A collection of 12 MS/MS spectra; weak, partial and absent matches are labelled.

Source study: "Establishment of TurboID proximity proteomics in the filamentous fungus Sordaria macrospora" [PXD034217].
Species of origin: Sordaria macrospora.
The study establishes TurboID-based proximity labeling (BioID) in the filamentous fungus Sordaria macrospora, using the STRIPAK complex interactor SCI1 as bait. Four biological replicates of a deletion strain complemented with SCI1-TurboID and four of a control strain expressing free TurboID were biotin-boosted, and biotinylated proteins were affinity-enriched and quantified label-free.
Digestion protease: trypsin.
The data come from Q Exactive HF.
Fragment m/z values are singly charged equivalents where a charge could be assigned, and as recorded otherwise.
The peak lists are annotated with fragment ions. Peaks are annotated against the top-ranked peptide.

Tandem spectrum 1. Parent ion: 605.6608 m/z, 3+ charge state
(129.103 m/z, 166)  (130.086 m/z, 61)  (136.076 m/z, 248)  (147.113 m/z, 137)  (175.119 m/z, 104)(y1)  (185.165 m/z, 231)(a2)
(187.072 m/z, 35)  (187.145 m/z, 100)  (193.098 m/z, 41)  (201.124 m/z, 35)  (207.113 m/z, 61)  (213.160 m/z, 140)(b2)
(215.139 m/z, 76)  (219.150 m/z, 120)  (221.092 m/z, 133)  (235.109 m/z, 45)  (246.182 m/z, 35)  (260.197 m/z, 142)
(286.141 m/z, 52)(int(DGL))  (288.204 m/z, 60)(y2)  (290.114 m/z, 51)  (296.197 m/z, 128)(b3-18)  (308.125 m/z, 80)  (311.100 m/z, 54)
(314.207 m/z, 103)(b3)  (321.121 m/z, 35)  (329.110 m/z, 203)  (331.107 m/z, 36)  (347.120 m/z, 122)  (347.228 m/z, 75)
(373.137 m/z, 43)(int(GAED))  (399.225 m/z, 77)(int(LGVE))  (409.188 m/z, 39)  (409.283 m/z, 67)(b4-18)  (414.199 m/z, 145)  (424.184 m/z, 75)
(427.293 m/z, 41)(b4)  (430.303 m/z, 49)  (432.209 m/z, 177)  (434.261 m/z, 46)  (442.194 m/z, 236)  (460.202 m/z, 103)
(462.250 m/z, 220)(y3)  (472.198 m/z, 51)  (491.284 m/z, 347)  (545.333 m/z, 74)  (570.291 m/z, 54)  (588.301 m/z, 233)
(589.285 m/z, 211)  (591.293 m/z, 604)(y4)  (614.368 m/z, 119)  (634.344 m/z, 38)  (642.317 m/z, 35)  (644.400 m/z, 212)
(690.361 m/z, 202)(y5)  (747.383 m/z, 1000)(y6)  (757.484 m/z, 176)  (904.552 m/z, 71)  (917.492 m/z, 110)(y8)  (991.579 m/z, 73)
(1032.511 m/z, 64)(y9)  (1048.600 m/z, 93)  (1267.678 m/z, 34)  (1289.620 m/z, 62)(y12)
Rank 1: IVTIVGAEDGLGVEC[Propionamide]LR 0.90
Precursor mass error: -0.1 ppm; Explained intensity: 41%; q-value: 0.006; Taxon: Sordaria macrospora; Measured neutral mass: 1813.961 Da; Order not fixed by the main ion series: I1-V2, G6-E8, G10-L11

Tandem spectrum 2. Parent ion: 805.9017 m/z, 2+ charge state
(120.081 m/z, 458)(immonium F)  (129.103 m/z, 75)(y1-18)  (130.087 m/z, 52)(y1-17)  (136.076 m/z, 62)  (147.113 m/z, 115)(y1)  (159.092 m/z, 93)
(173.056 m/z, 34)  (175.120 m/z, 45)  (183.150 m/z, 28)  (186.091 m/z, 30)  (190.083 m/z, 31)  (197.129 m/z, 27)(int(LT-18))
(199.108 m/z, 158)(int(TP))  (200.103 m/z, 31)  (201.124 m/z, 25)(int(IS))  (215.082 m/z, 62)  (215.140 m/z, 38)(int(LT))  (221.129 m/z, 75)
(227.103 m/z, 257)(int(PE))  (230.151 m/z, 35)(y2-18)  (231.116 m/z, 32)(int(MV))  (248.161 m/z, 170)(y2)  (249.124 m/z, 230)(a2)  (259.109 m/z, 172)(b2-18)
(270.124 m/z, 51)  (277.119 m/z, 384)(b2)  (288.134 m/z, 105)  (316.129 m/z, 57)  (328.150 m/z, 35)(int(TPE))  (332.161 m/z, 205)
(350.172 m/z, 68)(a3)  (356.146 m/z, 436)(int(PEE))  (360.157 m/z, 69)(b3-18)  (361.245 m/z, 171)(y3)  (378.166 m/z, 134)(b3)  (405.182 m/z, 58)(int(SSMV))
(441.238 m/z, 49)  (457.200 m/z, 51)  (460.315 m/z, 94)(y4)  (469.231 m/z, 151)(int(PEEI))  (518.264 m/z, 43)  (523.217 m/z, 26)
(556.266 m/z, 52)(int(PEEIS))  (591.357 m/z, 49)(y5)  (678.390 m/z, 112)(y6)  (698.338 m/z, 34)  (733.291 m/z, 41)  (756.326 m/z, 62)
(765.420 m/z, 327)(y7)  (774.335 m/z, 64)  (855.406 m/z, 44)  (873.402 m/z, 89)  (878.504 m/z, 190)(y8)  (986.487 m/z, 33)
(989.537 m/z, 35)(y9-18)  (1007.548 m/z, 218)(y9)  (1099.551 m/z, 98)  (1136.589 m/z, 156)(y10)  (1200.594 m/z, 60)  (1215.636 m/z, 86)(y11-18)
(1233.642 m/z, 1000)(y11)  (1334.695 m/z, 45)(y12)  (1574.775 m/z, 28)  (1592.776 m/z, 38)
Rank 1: [Formyl]-TFTPEEISSMVLTK 0.65; T[Formyl]FTPEEISSMVLTK 0.20; something else 0.15
Positional isomers that this scan does not fully resolve.
Taxon: Sordaria macrospora; Measured neutral mass: 1609.789 Da

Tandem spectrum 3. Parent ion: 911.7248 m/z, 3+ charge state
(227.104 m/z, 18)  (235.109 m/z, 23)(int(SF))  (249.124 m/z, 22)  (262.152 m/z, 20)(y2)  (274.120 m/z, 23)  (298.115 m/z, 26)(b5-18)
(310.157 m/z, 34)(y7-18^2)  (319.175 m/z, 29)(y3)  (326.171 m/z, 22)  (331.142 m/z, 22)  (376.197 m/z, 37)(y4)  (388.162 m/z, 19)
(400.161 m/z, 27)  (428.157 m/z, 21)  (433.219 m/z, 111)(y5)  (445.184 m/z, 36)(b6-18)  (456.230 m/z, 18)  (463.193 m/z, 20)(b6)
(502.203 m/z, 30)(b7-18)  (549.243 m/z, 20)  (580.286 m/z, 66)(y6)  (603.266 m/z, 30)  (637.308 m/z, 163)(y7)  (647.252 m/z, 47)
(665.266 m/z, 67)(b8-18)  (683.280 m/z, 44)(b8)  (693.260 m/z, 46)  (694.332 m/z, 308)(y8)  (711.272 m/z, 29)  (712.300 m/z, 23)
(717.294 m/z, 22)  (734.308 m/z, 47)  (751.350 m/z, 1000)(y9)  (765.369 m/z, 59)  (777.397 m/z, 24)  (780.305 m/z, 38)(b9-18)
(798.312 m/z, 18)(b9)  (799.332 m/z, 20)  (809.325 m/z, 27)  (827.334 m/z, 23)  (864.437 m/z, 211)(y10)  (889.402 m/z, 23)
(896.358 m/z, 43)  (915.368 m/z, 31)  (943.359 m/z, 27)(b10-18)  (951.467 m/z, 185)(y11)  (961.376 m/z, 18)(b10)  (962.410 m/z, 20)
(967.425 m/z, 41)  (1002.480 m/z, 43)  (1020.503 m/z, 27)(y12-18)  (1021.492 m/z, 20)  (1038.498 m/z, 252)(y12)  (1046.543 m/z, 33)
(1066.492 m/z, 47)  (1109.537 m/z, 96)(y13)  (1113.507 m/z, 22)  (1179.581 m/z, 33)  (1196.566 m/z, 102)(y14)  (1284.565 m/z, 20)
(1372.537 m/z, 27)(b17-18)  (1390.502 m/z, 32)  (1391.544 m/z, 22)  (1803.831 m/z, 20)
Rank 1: GGGGSFGYS[Formyl]YGGGSGGGFSASSLGGGFGGGSR 0.90
Precursor mass error: +1.4 ppm; Explained intensity: 74%; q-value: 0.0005; Taxon: Homo sapiens; Measured neutral mass: 2732.153 Da; Order not fixed by the main ion series: G1-F6, G7-Y8, G11-F18, S31-R32

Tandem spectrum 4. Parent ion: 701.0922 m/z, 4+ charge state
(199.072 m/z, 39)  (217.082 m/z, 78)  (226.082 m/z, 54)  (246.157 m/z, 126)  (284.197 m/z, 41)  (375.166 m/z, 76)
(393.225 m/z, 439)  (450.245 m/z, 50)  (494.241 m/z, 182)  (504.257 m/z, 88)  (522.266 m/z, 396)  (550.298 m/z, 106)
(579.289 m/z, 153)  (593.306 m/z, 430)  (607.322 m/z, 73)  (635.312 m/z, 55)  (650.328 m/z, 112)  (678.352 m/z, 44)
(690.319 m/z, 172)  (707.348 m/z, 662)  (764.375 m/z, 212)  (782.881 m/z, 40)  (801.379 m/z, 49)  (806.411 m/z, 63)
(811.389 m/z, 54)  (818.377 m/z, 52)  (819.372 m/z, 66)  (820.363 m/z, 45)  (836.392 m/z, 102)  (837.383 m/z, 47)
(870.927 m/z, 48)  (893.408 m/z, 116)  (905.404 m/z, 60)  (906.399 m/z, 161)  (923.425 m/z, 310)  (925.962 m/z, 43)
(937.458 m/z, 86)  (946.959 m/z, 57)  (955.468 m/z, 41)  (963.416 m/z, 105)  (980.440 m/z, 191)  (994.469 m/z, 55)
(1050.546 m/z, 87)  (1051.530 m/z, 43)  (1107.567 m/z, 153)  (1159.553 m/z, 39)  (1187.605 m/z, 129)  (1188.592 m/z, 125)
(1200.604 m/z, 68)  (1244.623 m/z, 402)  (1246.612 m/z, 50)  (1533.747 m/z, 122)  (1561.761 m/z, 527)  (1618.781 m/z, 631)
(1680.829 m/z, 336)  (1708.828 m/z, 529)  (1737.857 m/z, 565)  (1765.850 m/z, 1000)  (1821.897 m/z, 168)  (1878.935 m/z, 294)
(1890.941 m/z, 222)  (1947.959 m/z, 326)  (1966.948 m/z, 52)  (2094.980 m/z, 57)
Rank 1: not identified
Measured neutral mass: 2800.340 Da

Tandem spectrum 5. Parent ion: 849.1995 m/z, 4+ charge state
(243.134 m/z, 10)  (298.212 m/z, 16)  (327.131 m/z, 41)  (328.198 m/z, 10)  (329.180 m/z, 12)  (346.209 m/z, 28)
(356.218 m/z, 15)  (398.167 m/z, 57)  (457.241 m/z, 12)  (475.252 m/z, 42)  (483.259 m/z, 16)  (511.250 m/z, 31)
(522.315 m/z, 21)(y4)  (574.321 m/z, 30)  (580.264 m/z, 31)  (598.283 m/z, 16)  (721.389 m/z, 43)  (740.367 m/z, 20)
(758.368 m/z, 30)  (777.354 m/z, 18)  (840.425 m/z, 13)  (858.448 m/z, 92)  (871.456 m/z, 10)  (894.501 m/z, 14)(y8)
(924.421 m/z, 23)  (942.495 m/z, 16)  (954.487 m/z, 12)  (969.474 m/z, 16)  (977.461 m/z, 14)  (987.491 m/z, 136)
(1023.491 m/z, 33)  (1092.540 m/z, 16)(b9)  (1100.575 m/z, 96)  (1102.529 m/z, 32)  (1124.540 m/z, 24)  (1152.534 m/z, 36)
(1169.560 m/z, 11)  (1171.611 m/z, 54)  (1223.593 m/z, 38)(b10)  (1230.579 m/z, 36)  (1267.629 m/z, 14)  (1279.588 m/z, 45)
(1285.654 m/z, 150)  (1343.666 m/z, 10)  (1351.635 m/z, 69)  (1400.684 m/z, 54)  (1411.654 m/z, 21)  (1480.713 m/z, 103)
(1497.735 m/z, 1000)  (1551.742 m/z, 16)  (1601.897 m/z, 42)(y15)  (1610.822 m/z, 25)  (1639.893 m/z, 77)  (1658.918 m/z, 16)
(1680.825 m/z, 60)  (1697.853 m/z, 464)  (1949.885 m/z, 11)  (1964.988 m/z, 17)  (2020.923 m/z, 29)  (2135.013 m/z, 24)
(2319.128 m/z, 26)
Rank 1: LQVEH[Carbamidomethyl]PTTEMVSGVNLPAAQLQVAMGIPLHR 0.20; LQVE[Carbamidomethyl]HPTTEMVSGVNLPAAQLQVAMGIPLHR 0.10; LQVEHPTTE[Carbamidomethyl]MVSGVNLPAAQLQVAMGIPLHR 0.10; something else 0.60
Positional isomers that this scan does not fully resolve.
Measured neutral mass: 3392.769 Da

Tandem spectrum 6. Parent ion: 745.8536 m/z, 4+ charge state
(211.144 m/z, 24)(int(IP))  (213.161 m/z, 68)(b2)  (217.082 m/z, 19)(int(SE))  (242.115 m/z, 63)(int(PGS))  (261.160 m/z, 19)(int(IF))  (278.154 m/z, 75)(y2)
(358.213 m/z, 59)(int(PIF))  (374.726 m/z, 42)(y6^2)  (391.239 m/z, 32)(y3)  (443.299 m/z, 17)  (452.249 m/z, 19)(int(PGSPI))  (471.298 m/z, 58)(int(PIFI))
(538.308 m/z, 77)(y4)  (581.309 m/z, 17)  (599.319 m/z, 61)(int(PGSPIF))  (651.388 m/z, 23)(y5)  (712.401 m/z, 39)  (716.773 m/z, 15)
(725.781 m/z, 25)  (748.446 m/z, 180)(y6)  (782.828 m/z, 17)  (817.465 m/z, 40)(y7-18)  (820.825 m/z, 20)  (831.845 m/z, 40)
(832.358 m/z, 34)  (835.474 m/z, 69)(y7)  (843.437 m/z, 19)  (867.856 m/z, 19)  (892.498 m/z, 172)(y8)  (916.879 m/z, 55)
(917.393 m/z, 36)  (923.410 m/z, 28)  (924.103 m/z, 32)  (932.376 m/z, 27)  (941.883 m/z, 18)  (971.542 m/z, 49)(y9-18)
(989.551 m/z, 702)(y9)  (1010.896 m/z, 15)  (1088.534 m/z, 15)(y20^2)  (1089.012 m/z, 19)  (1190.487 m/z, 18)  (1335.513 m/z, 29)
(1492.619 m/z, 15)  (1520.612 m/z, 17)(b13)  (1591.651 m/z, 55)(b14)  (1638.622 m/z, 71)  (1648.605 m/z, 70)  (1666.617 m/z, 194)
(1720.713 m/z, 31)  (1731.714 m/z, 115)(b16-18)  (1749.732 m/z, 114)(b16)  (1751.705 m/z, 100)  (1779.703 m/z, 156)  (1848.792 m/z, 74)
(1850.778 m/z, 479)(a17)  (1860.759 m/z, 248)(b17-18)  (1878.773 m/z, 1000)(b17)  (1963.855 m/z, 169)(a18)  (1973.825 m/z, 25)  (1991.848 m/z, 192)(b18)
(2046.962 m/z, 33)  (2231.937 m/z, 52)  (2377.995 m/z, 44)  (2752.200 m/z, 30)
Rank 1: VLSEDNFESLYNAAASEIPGSPIFIMK plus a calcium ion in place of two protons (+37.947 Da), site not determined 0.90
Taxon: Sordaria macrospora; Measured neutral mass: 2979.385 Da

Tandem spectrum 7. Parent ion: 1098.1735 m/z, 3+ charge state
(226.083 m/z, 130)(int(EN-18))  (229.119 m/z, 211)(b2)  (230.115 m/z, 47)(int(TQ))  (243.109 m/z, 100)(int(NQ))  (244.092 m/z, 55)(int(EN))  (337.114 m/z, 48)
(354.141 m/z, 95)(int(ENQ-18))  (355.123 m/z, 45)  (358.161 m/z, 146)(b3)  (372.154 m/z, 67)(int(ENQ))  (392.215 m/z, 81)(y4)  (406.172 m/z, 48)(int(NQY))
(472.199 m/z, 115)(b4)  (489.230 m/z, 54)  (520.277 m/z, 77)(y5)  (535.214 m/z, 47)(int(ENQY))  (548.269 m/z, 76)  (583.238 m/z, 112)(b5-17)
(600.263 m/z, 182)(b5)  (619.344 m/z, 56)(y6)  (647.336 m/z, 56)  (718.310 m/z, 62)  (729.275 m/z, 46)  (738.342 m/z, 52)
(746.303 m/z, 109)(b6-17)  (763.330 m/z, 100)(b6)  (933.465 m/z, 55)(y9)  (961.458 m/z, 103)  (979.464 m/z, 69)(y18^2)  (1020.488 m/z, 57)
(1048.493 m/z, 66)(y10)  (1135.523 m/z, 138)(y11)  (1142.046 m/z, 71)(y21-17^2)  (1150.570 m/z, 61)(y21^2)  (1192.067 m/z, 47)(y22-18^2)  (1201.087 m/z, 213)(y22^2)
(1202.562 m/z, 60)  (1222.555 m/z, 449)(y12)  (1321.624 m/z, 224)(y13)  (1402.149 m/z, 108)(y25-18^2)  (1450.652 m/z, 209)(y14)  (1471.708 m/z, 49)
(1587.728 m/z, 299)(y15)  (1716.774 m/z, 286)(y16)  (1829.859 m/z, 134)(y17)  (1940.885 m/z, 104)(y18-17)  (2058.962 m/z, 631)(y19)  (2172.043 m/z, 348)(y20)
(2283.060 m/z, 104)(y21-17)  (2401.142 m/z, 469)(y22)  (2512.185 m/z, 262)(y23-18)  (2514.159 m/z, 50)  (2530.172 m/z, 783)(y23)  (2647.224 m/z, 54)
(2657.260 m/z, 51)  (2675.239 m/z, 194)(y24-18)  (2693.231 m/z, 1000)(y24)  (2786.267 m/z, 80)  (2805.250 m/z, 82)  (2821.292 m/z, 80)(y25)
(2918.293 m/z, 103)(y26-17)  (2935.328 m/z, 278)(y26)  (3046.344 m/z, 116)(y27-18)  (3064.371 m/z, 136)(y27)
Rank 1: DIENQYETQITQIEHEVSSS[Formyl]GQEVQSSAK 0.55; DIENQYETQITQIEHEVSS[Formyl]SGQEVQSSAK 0.20; something else 0.25
Positional isomers that this scan does not fully resolve.
Measured neutral mass: 3291.499 Da

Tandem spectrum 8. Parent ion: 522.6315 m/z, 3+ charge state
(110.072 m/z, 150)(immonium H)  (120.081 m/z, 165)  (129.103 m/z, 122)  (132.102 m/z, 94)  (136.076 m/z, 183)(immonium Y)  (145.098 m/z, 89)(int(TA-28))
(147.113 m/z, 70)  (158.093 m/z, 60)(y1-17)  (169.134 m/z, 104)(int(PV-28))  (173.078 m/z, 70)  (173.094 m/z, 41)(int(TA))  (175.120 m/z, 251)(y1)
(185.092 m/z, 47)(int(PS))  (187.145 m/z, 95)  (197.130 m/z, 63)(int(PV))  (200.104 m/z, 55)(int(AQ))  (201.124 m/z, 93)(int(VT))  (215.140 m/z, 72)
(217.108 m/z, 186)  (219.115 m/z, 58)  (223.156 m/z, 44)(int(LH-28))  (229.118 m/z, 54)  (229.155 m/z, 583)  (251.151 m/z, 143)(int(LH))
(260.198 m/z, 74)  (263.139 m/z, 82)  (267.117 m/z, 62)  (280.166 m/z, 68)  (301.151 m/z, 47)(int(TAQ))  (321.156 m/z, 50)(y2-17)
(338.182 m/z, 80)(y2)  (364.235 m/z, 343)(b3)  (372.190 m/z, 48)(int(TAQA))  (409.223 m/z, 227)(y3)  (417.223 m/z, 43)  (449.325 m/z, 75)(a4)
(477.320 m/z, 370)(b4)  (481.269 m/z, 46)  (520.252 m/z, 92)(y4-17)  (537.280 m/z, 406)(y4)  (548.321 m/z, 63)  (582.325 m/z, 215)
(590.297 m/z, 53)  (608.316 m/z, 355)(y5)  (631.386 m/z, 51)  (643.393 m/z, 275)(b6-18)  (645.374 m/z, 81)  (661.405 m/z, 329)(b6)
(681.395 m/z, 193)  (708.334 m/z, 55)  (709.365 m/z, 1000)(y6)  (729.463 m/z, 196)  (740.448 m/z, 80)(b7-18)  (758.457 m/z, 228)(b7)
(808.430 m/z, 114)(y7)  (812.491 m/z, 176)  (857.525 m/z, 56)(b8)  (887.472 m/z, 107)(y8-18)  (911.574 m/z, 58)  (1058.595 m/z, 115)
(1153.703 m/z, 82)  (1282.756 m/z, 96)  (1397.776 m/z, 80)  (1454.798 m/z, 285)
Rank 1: ILHLPSPVTAQAYR 0.99
Precursor mass error: +0.1 ppm; Explained intensity: 60%; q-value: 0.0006; Taxon: Sordaria macrospora; Measured neutral mass: 1564.873 Da; Cleavage: one end was not made by the enzyme; Order not fixed by the main ion series: I1-H3, P5-S6

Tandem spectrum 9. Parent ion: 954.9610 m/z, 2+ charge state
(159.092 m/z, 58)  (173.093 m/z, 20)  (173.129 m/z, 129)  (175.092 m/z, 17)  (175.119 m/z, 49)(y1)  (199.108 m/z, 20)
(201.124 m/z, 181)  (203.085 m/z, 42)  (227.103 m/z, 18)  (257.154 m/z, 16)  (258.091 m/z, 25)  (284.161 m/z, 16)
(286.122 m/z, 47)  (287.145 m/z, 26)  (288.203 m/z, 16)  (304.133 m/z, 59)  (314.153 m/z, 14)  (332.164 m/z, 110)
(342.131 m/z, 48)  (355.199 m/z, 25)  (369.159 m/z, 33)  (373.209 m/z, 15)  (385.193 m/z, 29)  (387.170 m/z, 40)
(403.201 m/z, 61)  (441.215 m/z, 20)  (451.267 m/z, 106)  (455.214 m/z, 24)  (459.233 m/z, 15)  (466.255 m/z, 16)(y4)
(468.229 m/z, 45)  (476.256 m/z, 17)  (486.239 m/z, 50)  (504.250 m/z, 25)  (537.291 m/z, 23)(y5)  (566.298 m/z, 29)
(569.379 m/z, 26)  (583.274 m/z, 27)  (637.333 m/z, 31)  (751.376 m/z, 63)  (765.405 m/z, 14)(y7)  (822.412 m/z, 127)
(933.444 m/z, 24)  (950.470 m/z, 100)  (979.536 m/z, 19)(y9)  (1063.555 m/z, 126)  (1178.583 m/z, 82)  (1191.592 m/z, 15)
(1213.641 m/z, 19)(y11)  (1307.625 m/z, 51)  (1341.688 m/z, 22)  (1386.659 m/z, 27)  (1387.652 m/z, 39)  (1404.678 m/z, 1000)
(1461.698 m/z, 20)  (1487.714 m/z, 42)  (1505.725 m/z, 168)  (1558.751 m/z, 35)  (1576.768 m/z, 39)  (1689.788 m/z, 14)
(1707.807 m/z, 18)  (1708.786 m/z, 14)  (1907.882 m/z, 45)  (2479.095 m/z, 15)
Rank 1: FETDTTSFTILDAPGHR with an M+1 precursor 0.85; something else 0.15
Explained intensity: 4%; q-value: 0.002; Taxon: Sordaria macrospora; Measured neutral mass: 1907.907 Da (M+1 peak); Order not fixed by the main ion series: F1-T6, S7-F8, T9-I10, L11-D12, P14-H16

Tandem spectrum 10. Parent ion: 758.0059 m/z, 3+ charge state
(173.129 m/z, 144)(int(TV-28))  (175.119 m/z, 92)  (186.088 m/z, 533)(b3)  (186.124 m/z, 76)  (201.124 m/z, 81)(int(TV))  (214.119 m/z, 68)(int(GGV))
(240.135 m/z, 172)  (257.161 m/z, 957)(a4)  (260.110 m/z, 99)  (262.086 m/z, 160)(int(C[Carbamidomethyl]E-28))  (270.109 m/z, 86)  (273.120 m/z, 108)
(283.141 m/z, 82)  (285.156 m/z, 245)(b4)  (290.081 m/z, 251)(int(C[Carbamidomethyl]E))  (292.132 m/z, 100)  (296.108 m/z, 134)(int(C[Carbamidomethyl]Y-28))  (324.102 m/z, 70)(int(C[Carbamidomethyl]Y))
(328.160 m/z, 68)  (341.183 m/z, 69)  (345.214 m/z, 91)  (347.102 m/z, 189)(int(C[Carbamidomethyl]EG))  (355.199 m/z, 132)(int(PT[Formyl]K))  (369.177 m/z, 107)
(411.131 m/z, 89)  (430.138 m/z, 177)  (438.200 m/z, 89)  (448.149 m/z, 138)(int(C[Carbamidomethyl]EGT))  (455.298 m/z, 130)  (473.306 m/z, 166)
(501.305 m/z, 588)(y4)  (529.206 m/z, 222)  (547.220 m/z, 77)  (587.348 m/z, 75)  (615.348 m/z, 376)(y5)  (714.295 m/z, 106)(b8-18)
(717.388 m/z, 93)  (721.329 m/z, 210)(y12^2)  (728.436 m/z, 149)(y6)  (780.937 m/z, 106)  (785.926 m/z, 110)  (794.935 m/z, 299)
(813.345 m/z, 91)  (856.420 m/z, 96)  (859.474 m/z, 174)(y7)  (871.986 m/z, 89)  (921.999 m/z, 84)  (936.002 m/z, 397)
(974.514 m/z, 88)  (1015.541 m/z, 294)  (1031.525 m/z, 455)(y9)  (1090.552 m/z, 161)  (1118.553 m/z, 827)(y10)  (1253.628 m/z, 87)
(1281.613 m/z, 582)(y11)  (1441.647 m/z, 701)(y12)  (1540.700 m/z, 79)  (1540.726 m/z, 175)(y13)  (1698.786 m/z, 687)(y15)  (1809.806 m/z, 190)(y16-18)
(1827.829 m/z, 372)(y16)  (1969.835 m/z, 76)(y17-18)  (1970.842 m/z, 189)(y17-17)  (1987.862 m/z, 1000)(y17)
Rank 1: AGGVC[Carbamidomethyl]EGTVC[Carbamidomethyl]YSGDMLNPT[Formyl]KK 0.80; AGGVC[Carbamidomethyl]EGTVC[Carbamidomethyl]YSGDMLNPTK[Formyl]K 0.10
Positional isomers that this scan does not fully resolve.
Taxon: Sordaria macrospora; Measured neutral mass: 2270.996 Da

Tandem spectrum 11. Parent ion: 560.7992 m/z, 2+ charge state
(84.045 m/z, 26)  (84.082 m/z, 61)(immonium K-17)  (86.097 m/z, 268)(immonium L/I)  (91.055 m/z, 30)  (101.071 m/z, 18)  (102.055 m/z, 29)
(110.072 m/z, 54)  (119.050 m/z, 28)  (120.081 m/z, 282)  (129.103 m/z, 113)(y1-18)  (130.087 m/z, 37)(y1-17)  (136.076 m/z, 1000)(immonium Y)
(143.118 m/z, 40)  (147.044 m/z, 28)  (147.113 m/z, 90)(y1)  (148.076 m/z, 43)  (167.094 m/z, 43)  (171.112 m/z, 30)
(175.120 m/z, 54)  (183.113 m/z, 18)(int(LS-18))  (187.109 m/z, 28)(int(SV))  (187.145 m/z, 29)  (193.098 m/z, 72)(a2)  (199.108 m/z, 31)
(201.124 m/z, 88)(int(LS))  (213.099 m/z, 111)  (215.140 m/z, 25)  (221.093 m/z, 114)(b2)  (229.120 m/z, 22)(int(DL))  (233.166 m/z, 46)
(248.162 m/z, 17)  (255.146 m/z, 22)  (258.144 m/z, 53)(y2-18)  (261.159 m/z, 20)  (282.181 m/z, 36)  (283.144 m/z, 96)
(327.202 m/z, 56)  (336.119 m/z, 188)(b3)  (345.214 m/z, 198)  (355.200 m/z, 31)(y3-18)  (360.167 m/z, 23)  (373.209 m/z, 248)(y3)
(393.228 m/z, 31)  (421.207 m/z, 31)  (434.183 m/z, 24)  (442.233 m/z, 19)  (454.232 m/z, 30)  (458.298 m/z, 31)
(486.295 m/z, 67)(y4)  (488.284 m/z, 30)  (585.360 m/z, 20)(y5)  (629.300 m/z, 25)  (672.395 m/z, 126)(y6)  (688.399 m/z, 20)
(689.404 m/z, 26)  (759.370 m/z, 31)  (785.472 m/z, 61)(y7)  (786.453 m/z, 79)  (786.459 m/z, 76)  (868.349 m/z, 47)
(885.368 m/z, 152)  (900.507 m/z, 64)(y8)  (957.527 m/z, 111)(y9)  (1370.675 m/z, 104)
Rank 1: YGDLSVLPT[Formyl]K 0.70; YGDLS[Formyl]VLPTK 0.10; something else 0.20
Positional isomers that this scan does not fully resolve.
Measured neutral mass: 1119.584 Da

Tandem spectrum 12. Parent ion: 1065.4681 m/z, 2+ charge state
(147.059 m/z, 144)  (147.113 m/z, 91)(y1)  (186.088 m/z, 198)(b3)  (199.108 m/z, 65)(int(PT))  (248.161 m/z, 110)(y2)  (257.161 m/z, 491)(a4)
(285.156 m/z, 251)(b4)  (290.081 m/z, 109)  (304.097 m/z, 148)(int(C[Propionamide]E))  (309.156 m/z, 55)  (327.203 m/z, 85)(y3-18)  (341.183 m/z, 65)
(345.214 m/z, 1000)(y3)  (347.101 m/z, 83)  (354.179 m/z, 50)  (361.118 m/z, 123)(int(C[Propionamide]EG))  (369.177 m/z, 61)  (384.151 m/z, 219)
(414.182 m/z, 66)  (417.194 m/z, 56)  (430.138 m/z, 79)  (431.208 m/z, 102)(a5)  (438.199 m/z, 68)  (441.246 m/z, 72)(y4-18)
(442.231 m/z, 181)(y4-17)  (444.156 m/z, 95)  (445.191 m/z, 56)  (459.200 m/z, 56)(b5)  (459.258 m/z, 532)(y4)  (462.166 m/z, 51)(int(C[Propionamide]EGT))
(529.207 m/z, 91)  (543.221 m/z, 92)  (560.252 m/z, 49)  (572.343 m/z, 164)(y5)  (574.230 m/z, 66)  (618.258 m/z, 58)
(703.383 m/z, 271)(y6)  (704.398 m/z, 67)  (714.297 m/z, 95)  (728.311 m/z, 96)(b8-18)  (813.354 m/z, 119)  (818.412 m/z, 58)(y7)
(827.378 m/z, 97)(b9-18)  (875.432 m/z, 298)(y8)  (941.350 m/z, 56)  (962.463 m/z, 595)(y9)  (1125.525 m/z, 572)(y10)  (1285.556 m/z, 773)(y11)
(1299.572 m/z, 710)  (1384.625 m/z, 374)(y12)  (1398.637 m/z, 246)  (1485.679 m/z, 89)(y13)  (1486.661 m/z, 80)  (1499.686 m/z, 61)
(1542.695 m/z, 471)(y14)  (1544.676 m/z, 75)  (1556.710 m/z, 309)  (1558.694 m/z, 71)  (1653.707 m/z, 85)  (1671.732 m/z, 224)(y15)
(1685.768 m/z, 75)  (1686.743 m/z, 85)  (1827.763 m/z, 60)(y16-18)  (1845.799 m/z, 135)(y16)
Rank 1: AGGVC[Propionamide]EGTVC[Carbamidomethyl]YSGDMLNPTK 0.90
Precursor mass error: -0.5 ppm; Explained intensity: 68%; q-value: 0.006; Taxon: Sordaria macrospora; Measured neutral mass: 2128.922 Da; Order not fixed by the main ion series: A1-G3